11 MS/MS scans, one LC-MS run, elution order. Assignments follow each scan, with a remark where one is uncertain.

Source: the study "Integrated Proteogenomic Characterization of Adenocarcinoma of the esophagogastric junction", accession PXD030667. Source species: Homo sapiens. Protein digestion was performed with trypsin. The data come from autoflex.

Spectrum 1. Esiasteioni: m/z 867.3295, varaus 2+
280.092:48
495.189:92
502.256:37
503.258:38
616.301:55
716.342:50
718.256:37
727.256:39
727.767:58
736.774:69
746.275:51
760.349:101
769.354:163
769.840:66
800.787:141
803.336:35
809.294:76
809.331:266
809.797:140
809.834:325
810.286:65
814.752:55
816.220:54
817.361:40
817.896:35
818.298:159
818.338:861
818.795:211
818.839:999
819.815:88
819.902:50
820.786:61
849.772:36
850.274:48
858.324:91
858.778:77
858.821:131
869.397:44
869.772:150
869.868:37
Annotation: parent-H3PO4^2 iso1 = 818.839; parent-H3PO4^2 = 818.338; parent-NH3^2 = 858.821; b5-H3PO4 = 495.189; parent-H2O^2 = 858.324; y5 = 616.301; y13-H2O^2 = 746.275; y4 = 502.256
Plausible peptides:
#1 HSNSS[Phospho]SGS[Phospho]LTNTPER: 10%
#2 HS[Phospho]NSSSGS[Phospho]LTNTPER: 5%
#3 HSNSS[Phospho]S[Phospho]GSLTNTPER: 5%
#4 HSNS[Phospho]SSGS[Phospho]LTNTPER: 5%
The site of the modification is ambiguous.

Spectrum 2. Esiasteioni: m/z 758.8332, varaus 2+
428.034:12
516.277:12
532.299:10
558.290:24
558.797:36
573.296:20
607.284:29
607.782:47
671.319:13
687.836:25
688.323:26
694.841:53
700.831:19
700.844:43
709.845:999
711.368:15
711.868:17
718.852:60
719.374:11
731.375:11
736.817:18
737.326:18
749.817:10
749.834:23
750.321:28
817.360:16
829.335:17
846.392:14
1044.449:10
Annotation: parent-H3PO4^2 = 709.845; y10^2 = 607.284; parent-NH3^2 = 750.321; b6 = 688.323; y10-H3PO4^2 = 558.290; parent-H2O^2 = 749.834; b5 = 573.296; y7 = 829.335; b7 = 817.360; y8-H3PO4 = 846.392; y7-H3PO4 = 731.375; b10-H3PO4 = 1044.449
Plausible peptides:
#1 TSDLRDEAS[Phospho]SVTR: 40%
#2 TSDLRDEASS[Phospho]VTR: 40%
#3 TSDLRDEASSVT[Phospho]R: 5%
The site of the modification is ambiguous.

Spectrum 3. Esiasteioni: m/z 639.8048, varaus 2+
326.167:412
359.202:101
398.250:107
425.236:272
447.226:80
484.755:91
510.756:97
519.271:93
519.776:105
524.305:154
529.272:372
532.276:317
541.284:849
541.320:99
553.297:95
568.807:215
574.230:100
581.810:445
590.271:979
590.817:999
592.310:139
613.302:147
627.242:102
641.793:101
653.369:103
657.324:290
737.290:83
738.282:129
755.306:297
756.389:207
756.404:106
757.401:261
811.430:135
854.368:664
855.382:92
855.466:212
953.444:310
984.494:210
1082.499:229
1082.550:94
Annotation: parent-H3PO4^2 = 590.817; y10^2 = 590.271; y10-H3PO4^2 = 541.284; y7 = 854.368; b3 = 326.167; y5-H3PO4 = 529.272; y8 = 953.444; y6 = 755.306; y6-H3PO4 = 657.324; b4 = 425.236; y9 = 1082.499; y8-H3PO4 = 855.466; y9-H3PO4 = 984.494; b5 = 524.305; y6-NH3 = 738.282; y7-H3PO4 = 756.404; y5 = 627.242; y3 = 359.202; internal PEVVQ = 553.297; y6-H2O = 737.290
Plausible peptides:
#1 VPEVVQTS[Phospho]SPR: 80%
#2 VPEVVQTSS[Phospho]PR: 15%
The site of the modification is ambiguous.

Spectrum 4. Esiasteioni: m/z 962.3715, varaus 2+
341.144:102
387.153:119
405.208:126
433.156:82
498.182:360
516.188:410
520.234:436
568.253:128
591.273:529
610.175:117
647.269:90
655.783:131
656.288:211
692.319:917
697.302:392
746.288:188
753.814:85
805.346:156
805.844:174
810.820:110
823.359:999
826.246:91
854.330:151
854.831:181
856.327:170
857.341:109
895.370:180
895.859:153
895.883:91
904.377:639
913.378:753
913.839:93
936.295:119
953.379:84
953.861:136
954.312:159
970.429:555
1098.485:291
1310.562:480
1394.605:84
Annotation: y7 = 823.359; y6 = 692.319; parent-H3PO4^2 = 913.378; y8 = 970.429; y5 = 591.273; y11 = 1310.562; y4 = 520.234; b5-H3PO4 = 516.188; y12-H3PO4^2 = 697.302; y9 = 1098.485; y12^2 = 746.288; y14^2 iso1 = 854.831; b8-H3PO4 = 856.327; b8 = 954.312; y7-H2O = 805.346; y14^2 = 854.330; parent-NH3^2 = 953.861; y11^2 = 655.783; y3 = 405.208; b8-H2O = 936.295; y13^2 = 810.820; internal PDQ = 341.144; b7 = 826.246; y11-NH3^2 = 647.269; b4 = 433.156
Plausible peptides:
#1 ESSET[Phospho]PDQFMTADETR: 99%

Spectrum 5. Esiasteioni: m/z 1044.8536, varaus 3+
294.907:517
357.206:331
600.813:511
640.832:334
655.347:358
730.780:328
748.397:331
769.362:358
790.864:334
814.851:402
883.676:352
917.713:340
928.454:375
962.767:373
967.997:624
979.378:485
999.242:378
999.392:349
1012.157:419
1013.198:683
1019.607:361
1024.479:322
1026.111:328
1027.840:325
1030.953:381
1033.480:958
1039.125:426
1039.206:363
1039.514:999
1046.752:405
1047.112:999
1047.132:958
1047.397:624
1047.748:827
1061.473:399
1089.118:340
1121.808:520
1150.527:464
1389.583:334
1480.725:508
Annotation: y19^2 = 967.997; y12^2 = 640.832; y14^2 = 748.397; b20-NH3^2 = 1024.479
Plausible peptides:
#1 [Gln->pyro-Glu]-QGRPS[Phospho]PTSPVKPSSPASKPDGPAELPLTDR: 35%
#2 [Gln->pyro-Glu]-QGRPSPTS[Phospho]PVKPSSPASKPDGPAELPLTDR: 20%
The site of the modification is ambiguous.

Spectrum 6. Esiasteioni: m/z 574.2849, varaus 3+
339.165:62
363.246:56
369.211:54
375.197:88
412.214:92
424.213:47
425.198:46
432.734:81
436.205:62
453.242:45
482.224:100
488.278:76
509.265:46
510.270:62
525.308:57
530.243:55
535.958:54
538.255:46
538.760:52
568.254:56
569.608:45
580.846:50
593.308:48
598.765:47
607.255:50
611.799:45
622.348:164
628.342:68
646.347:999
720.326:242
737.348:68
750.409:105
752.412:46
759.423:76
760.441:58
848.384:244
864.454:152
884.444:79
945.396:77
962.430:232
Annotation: y6 = 646.347; b7 = 848.384; b6 = 720.326; b8 = 962.430; b6-H3PO4 = 622.348; b8-H3PO4 = 864.454; b7-H3PO4 = 750.409; b4-H3PO4 = 412.214; y3 = 375.197; b8-H3PO4^2 = 432.734; b8-NH3 = 945.396; y4 = 488.278; y7 = 759.423; y6-H2O = 628.342; b9^2 iso1 = 538.760; b5 = 607.255; b5-H3PO4 = 509.265; b9^2 = 538.255; internal PLQN = 453.242
Plausible peptides:
#1 DKVS[Phospho]PLQNLASINNK: 99%

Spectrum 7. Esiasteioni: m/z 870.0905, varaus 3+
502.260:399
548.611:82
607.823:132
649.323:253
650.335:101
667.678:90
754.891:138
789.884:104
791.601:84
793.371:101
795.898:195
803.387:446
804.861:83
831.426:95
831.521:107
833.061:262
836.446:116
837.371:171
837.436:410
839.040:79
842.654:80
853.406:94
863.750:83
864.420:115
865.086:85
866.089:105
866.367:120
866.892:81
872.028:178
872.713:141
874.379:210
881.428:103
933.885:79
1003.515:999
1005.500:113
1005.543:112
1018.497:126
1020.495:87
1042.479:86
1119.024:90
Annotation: y11 = 1003.515; b15^2 = 803.387; parent-H3PO4^3 = 837.436; y11^2 = 502.260; b13-H3PO4^2 = 649.323; y16^2 = 795.898; b10 = 1018.497; parent-NH3^3 = 864.420; y9-H2O = 831.426
Plausible peptides:
#1 LPTTDGAHPQPIS[Phospho]PIPGGVSSSGLSR: 60%

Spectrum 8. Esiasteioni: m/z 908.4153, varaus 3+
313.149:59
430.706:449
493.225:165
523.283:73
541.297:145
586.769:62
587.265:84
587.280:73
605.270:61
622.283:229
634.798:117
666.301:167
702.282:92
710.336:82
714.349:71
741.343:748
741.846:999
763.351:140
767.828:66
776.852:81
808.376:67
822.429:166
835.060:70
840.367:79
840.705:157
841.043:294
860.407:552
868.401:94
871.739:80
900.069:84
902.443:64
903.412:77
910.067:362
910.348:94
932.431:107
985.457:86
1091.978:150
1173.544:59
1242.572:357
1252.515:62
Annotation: y14^2 iso1 = 741.846; y14^2 = 741.343; y8 = 860.407; y8^2 = 430.706; b12 = 1242.572; internal PPDPSQ = 622.283; y6 = 666.301; b9-H3PO4 = 822.429; y20^2 = 1091.978; b6 = 541.297; y7 = 763.351; internal PTT[Phospho]PPQ = 702.282; b6-H2O = 523.283; internal PSQ = 313.149
Plausible peptides:
#1 ATLGPTPTT[Phospho]PPQPPDPSQPPPGPMQH: 75%
#2 ATLGPTPT[Phospho]TPPQPPDPSQPPPGPMQH: 15%
The site of the modification is ambiguous.

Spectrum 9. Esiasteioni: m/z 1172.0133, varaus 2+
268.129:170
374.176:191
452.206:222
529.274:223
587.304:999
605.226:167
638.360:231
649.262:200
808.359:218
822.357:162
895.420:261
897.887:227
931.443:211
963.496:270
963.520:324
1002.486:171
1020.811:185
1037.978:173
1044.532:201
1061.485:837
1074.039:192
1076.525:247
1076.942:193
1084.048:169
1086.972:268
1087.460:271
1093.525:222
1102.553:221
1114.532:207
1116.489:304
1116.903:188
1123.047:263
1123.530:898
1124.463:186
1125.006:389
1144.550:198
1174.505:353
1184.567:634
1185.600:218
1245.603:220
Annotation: y5 = 587.304; y9 = 1061.485; b12-H3PO4 = 1184.567; y9-H3PO4 = 963.520; y19^2 = 1086.972; parent-H3PO4^2 = 1123.047; y16-H3PO4^2 = 895.420; y10-H3PO4 = 1144.550; y19-H3PO4^2 = 1037.978; b10 = 1002.486
Plausible peptides:
#1 GLPSTSSKEDVT[Phospho]PPLS[Phospho]PDDLK: 85%

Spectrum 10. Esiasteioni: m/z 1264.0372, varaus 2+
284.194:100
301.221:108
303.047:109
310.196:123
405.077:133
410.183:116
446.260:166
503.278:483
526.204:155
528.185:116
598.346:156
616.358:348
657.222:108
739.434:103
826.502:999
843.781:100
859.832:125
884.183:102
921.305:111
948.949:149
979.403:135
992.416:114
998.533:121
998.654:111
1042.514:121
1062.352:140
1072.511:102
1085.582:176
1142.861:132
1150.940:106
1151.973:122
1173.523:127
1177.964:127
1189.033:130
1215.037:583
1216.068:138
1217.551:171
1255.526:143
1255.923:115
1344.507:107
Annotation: y8 = 826.502; parent-H3PO4^2 = 1215.037; y5 = 503.278; y6 = 616.358; y11 = 1085.582; y4 = 446.260; y6-H2O = 598.346; parent-NH3^2 = 1255.526; y10 = 998.533; b5 = 410.183; b20-H3PO4^2 = 992.416; b13-H3PO4 = 1344.507; internal LLG = 284.194
Plausible peptides:
#1 HGSGADS[Phospho]DYENTQSGDPLLGLEGK: 65%
#2 HGS[Phospho]GADSDYENTQSGDPLLGLEGK: 10%
#3 HGSGADSDYENT[Phospho]QSGDPLLGLEGK: 10%
The site of the modification is ambiguous.

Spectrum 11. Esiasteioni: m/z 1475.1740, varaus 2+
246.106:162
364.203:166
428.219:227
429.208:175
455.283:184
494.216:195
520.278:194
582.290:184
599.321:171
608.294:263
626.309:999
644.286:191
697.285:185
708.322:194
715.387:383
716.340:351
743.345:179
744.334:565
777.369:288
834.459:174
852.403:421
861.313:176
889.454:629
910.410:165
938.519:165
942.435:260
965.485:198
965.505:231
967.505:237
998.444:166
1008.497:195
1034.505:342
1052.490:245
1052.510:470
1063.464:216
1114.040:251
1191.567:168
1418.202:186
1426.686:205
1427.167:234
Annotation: b7-H3PO4 = 626.309; y8 = 889.454; y9 = 1052.510; b9-H3PO4 = 852.403; y6 = 715.387; y9-H2O = 1034.505; b5-H3PO4 = 428.219; b10 = 1063.464; b10-H3PO4 = 965.485; b3 = 246.106
Plausible peptides:
#1 SSAIS[Phospho]PTPEISSETPGYIYSSNFHAVK: 35%
#2 S[Phospho]SAISPTPEISSETPGYIYSSNFHAVK: 25%
#3 SSAISPT[Phospho]PEISSETPGYIYSSNFHAVK: 20%
The site of the modification is ambiguous.